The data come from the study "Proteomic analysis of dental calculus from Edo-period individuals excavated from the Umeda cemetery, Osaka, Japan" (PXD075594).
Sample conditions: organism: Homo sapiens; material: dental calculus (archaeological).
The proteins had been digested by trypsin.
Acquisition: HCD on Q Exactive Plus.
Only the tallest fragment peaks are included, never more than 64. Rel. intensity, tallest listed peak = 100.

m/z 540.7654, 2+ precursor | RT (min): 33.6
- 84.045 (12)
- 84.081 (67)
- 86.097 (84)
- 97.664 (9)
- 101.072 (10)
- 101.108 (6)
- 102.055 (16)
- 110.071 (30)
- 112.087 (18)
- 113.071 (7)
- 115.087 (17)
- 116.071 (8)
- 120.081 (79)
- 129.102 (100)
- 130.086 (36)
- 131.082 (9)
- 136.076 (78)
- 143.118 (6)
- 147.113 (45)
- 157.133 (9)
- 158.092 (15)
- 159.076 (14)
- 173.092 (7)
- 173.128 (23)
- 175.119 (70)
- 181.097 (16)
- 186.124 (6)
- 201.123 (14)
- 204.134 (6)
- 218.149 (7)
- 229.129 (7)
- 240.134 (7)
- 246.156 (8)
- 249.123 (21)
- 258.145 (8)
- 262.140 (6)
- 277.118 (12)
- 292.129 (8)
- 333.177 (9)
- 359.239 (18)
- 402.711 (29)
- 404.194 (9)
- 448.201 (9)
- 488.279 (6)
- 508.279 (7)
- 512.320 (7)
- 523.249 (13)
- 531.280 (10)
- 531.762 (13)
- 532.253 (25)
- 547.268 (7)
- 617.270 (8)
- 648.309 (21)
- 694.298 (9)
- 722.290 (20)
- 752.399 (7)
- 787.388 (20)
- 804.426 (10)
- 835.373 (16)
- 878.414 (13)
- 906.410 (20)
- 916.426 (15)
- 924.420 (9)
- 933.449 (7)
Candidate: FERC[Carbamidomethyl]ELAR, 99%
Modifications: carbamidomethylation on C4
Formula: C45H73N15O14S
Precursor error: -1.8 ppm
Matched intensity: 47%
Bonds covered: 7 of 7
Measured neutral mass: 1079.516 Da
Cleavage: one end was not made by the enzyme
Residues whose order the peaks leave open: none
Fragment ions: 175.12 -> y1; 246.16 -> y2; 359.24 -> y3; 488.28 -> y4; 648.31 -> y5; 804.43 -> y6; 402.71 -> y6 2+; 933.45 -> y7; 277.12 -> b2; 722.29 -> b5; 835.37 -> b6; 906.41 -> b7; 158.09 -> y1-NH3; 229.13 -> y2-NH3; 787.39 -> y6-NH3; 916.43 -> y7-NH3; 249.12 -> a2; 694.30 -> a5; 878.41 -> a7; 531.76 -> prec-H2O 2+; 532.25 -> prec-NH3 2+; 84.05 -> imm(E-H2O); 86.10 -> imm(L/I); 102.06 -> imm(E); 112.09 -> imm(R-NH3); 120.08 -> imm(F)